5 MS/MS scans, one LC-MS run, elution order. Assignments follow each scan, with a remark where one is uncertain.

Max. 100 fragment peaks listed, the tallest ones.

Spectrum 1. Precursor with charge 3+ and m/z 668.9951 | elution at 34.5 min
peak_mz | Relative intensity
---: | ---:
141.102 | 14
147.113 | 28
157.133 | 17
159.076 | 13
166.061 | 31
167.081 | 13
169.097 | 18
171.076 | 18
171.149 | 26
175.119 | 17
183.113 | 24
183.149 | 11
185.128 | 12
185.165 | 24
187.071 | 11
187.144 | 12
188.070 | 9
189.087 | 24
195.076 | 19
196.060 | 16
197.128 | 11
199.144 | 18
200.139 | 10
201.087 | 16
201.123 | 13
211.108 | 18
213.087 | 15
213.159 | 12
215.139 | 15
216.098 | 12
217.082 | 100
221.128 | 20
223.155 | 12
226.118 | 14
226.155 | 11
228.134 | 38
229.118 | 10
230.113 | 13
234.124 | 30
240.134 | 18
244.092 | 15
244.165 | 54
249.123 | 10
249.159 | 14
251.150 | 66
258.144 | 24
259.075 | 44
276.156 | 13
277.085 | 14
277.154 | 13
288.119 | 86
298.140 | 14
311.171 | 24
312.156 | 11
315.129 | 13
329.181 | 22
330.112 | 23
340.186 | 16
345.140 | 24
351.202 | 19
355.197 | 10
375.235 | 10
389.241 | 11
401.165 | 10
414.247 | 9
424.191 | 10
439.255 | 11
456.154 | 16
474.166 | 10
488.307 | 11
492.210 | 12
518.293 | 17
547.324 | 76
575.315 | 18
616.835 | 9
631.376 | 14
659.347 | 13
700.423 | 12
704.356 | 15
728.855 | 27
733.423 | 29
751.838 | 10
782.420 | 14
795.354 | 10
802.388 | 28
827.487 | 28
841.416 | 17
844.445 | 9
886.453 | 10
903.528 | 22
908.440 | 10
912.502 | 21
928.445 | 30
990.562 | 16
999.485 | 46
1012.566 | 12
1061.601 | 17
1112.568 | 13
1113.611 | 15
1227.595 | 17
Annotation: 175.119 is y1 +R | 375.235 is y3 +LS | 575.315 is y5 +AE | 704.356 is y6 +E | 841.416 is y7 +H | 928.445 is y8 +S | 999.485 is y9 +A | 1112.568 is y10 +I | 1227.595 is y11 +D | 728.855 is y13^2+ +TQ | 802.388 is y14^2+ +F | 217.082 is b2 +TD | 288.119 is b3 +A | 189.087 is a2 | 345.140 is internal TQD | 492.210 is internal FTQD
Likeliest peptide: TDALFTQDIASHEAELSR selected as M+1 (confidence 99%)
Modified residues: none; Explained intensity: 24%; Source protein: Polysaccharide biosynthesis protein (VSAL_I0172, B6EPC9)

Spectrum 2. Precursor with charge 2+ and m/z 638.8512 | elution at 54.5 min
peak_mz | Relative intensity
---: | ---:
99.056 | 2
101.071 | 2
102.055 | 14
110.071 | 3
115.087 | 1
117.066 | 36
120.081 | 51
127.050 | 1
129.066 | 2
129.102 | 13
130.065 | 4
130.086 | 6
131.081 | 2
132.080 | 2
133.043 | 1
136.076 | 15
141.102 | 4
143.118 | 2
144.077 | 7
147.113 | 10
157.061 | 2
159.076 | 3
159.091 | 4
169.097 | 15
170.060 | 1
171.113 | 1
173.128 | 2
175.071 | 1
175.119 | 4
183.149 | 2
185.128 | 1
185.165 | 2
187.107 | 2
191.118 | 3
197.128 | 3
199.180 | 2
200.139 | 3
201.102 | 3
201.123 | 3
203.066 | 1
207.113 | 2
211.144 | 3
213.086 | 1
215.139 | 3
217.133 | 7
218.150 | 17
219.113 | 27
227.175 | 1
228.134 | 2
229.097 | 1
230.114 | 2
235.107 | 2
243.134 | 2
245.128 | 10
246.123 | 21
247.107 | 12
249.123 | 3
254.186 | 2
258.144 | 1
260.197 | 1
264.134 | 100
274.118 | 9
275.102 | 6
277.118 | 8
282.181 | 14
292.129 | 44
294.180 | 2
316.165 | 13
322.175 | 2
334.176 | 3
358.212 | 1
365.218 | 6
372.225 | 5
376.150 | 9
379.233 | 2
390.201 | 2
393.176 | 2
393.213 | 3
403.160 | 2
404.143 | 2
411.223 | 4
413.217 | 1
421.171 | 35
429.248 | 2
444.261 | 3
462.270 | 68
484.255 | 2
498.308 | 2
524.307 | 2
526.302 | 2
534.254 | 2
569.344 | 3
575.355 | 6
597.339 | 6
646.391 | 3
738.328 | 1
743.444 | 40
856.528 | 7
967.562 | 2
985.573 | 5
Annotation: 147.113 is y1 +K | 218.150 is y2 +A | 365.218 is y3 +F | 462.270 is y4 +P | 575.355 is y5 +L | 646.391 is y6 +A | 743.444 is y7 +P | 372.225 is y7^2+ | 856.528 is y8 +L | 985.573 is y9 +E | 292.129 is b2 +(+57.02)-SF | 421.171 is b3 +E | 534.254 is b4 +L | 129.102 is y1-H2O | 130.086 is y1-NH3 | 200.139 is y2-H2O | 201.123 is y2-NH3 | 444.261 is y4-H2O | 967.562 is y9-H2O | 274.118 is b2-H2O | 403.160 is b3-H2O | 117.066 is a1 | 264.134 is a2 | 393.176 is a3 | 141.102 is internal PA-CO | 169.097 is internal PA | 183.149 is internal LP-CO | 185.128 is internal AL | 191.118 is internal FA-CO | 211.144 is internal LP | 215.139 is internal EL-CO | 217.133 is internal PF-CO | 219.113 is internal FA | 243.134 is internal EL | 245.128 is internal PF | 249.123 is internal FE-CO | 277.118 is internal FE | 282.181 is internal LPA | 316.165 is internal PFA | 358.212 is internal LPF | 379.233 is internal PALP | 390.201 is internal FEL | 411.223 is internal ELPA | 429.248 is internal ALPF | 526.302 is internal PALPF | 597.339 is internal PALPFA | 102.055 is imm(E) | 120.081 is imm(F)
Likeliest peptide: (+57.02)-SFELPALPFAK (confidence 55%); or something else (confidence 45%)

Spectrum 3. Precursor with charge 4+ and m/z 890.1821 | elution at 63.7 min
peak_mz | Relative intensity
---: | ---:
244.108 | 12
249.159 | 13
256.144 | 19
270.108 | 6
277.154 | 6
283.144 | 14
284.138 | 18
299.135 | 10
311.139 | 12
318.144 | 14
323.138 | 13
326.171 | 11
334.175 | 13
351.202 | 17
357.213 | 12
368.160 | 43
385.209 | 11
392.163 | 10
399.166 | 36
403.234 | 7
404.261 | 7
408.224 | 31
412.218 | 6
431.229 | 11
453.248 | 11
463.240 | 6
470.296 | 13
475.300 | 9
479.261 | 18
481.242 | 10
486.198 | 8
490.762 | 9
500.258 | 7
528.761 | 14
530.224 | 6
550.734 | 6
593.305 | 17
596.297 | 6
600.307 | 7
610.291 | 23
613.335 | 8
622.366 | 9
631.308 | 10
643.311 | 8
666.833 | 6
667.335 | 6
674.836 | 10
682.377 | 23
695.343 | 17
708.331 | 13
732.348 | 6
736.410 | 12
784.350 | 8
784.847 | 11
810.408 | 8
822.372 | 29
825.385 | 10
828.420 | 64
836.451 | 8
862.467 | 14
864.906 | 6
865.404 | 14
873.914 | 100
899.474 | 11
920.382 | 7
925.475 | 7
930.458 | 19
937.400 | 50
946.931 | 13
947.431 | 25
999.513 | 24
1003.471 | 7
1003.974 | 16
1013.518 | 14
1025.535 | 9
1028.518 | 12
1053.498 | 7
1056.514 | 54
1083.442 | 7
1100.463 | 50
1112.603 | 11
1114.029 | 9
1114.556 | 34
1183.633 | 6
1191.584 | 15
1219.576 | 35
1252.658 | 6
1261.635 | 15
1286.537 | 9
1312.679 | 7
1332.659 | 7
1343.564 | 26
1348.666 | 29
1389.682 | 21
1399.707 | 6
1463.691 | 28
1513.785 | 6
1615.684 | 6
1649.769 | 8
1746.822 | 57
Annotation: 351.202 is y3 +FGK | 408.224 is y4 +G | 479.261 is y5 +A | 593.305 is y6 +N | 708.331 is y7 +D | 822.372 is y8 +N | 937.400 is y9 +D | 1100.463 is y10 +Y | 550.734 is y10^2+ | 1286.537 is y11 +W | 1343.564 is y12 +G | 1615.684 is y15 +NSA | 357.213 is b3 +LKD | 470.296 is b4 +L | 682.377 is b6 +PD | 836.451 is b8 +PG | 999.513 is b9 +Y | 500.258 is b9^2+ | 1112.603 is b10 +I | 1183.633 is b11 +A | 1312.679 is b12 +E | 1399.707 is b13 +S | 334.175 is y3-NH3 | 920.382 is y9-NH3 | 1083.442 is y10-NH3 | 270.108 is internal DPG | 318.144 is internal PGY | 326.171 is internal DLP | 431.229 is internal PGYI | 530.224 is internal PDPGY | 631.308 is internal PGYIAE | 643.311 is internal PDPGYI
Likeliest peptide: LKDLPDPGYIAESLSQTINSAGWYDNDNAGFGK selected as M+1 (confidence 98%)
Modified residues: none; Explained intensity: 30%; Source protein: Extracellular protein (VSAL_II0252, B6EQM9)

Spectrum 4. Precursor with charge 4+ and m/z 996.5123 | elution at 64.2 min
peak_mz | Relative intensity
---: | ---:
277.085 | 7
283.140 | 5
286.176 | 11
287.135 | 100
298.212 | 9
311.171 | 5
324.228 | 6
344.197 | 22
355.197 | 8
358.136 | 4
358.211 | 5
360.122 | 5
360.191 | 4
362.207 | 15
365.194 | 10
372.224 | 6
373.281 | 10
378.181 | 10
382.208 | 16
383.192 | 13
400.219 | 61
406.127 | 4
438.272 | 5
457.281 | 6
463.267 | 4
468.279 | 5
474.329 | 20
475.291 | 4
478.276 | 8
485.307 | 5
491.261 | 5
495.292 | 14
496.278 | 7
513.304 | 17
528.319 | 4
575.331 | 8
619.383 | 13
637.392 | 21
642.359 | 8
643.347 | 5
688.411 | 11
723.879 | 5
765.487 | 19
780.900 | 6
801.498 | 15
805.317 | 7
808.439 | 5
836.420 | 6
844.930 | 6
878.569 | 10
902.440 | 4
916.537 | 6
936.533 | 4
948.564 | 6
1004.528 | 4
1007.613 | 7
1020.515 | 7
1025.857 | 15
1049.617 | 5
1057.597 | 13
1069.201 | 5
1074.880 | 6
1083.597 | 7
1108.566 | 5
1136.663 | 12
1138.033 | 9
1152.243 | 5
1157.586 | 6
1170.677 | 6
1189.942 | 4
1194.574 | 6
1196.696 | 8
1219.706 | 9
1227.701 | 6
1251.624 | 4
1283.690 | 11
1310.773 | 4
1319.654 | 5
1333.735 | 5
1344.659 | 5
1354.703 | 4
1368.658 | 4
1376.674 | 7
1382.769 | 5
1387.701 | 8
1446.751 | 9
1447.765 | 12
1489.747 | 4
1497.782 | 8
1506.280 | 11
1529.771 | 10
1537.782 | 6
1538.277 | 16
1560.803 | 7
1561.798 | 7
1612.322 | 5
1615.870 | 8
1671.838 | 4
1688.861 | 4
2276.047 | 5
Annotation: 373.281 is y3 +LLK | 474.329 is y4 +T | 637.392 is y5 +Y | 765.487 is y6 +K | 878.569 is y7 +I | 1007.613 is y8 +E | 1136.663 is y9 +E | 1283.690 is y10 +M(+15.99) | 642.359 is y10^2+ | 1446.751 is y11 +Y | 723.879 is y11^2+ | 1560.803 is y12 +N | 780.900 is y12^2+ | 1688.861 is y13 +Q | 844.930 is y13^2+ | 902.440 is y14^2+ +D | 1138.033 is y18^2+ | 1194.574 is y19^2+ +I | 1319.654 is y21^2+ +HL | 1376.674 is y22^2+ +N | 1489.747 is y24^2+ +LI | 1538.277 is y25^2+ +P | 1025.857 is y25^3+ | 1074.880 is y26^3+ +F | 1108.566 is y27^3+ +T | 1157.586 is y28^3+ +F | 287.135 is b3 +NTA | 400.219 is b4 +L | 513.304 is b5 +L | 619.383 is y5-H2O | 1671.838 is y13-NH3 | 836.420 is y13-NH3^2+ | 1344.659 is y22-CH4SO^2+ | 1506.280 is y25-CH4SO^2+ | 1529.771 is y25-NH3^2+ | 382.208 is b4-H2O | 383.192 is b4-NH3 | 495.292 is b5-H2O | 496.278 is b5-NH3 | 643.347 is b6-NH3 | 372.224 is a4 | 485.307 is a5 | 277.085 is internal M(+15.99)E | 286.176 is internal TAL | 298.212 is internal ALL | 324.228 is internal PLI | 344.197 is internal LFT-H2O | 358.136 is internal NN(+0.98)Q | 358.211 is internal FPL | 362.207 is internal LFT | 365.194 is internal INH | 406.127 is internal M(+15.99)EE | 438.272 is internal PLIN | 475.291 is internal LLFT | 478.276 is internal LINH | 575.331 is internal PLINH | 688.411 is internal PLINHL | 1447.765 is y11 13C | 1561.798 is y12 13C
Likeliest peptide: NTALLFTFPLINHLINNN(+0.98)QDQNYM(+15.99)EEIKYTLLK (confidence 30%); or NTALLFTFPLINHLIN(+0.98)NNQDQNYM(+15.99)EEIKYTLLK (confidence 30%); or NTALLFTFPLINHLINN(+0.98)NQDQNYM(+15.99)EEIKYTLLK (confidence 30%); or NTALLFTFPLINHLINNNQ(+0.98)DQNYM(+15.99)EEIKYTLLK (confidence 15%)
Source protein: Exported protein, putative phage protein (VSAL_I1922, B6EGM7)

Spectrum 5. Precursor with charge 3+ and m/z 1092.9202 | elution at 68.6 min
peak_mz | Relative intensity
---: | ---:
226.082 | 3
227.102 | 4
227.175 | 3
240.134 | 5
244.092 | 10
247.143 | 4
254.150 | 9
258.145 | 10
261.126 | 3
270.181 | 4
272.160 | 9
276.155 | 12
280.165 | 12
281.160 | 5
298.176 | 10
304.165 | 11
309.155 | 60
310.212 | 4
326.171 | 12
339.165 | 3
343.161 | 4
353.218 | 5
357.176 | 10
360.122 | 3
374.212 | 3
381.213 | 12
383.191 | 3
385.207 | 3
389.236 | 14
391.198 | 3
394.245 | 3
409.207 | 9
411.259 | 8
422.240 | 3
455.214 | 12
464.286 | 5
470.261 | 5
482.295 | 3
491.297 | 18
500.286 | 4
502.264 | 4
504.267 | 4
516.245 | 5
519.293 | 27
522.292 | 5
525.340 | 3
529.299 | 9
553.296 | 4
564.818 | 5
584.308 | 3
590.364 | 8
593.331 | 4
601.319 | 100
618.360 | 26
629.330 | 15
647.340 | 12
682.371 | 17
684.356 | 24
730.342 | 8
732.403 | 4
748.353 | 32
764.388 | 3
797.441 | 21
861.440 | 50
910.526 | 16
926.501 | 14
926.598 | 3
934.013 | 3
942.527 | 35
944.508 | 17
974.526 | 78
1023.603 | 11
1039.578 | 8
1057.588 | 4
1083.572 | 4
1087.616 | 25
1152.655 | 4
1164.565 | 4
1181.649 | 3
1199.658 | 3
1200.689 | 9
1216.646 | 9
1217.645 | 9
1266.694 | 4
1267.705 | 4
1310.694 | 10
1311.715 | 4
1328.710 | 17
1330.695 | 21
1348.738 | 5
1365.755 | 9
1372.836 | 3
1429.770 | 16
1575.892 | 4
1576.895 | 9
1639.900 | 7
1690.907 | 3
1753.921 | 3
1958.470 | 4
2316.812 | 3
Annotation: 276.155 is y2 +EK | 389.236 is y3 +I | 504.267 is y4 +D | 601.319 is y5 +P | 748.353 is y6 +M(+15.99) | 861.440 is y7 +I | 974.526 is y8 +I | 1087.616 is y9 +L | 1216.646 is y10 +E | 1330.695 is y11 +N | 1429.770 is y12 +V | 1639.900 is y14 +PI | 1753.921 is y15 +N | 1266.694 is y23^2+ | 247.143 is b2 +FV | 304.165 is b3 +G | 647.340 is b6 +LTE | 944.508 is b9 +PSI | 1057.588 is b10 +I | 1199.658 is b12 +AA | 1328.710 is b13 +E | 258.145 is y2-H2O | 684.356 is y6-CH4SO | 730.342 is y6-H2O | 797.441 is y7-CH4SO | 910.526 is y8-CH4SO | 1023.603 is y9-CH4SO | 1152.655 is y10-CH4SO | 1365.755 is y12-CH4SO | 1575.892 is y14-CH4SO | 500.286 is b5-H2O | 629.330 is b6-H2O | 926.501 is b9-H2O | 1039.578 is b10-H2O | 1181.649 is b12-H2O | 1310.694 is b13-H2O | 226.082 is internal NE-H2O | 227.102 is internal EP | 227.175 is internal II | 244.092 is internal NE | 254.150 is internal GLT-H2O | 261.126 is internal IM(+15.99) | 270.181 is internal VGL | 272.160 is internal GLT | 280.165 is internal PSI-H2O | 298.176 is internal PSI | 309.155 is internal PPN | 310.212 is internal PIV | 326.171 is internal PDI | 339.165 is internal NEL-H2O | 343.161 is internal VNE | 357.176 is internal NEL | 360.122 is internal M(+15.99)PD | 374.212 is internal IIM(+15.99) | 385.207 is internal IAAE | 411.259 is internal PSII | 422.240 is internal PNPI | 455.214 is internal PDIE | 470.261 is internal NELI | 482.295 is internal PSIIA | 519.293 is internal PPNPI | 553.296 is internal PIVNE | 618.360 is internal PPNPIV | 1217.645 is y10 13C | 1576.895 is y14-CH4SO 13C
Likeliest peptide: FVGLTEPSIIAAEPPNPIVNELIIM(+15.99)PDIEK selected as M+1 (confidence 98%)
Modified residues: oxidation on M25; Explained intensity: 80%; Source protein: Pyrimidine/purine nucleotide 5'-monophosphate nucleosidase (VSAL_I0695, B6EGG4)

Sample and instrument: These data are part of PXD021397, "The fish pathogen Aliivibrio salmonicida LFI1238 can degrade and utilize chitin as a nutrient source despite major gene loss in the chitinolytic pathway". The sample is from Aliivibrio salmonicida LFI1238. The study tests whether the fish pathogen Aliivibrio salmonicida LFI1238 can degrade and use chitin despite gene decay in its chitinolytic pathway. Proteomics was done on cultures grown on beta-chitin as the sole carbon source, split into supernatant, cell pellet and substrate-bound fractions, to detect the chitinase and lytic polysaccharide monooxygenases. The sample was digested using trypsin. Spectra from Q Exactive, fragmentation method HCD.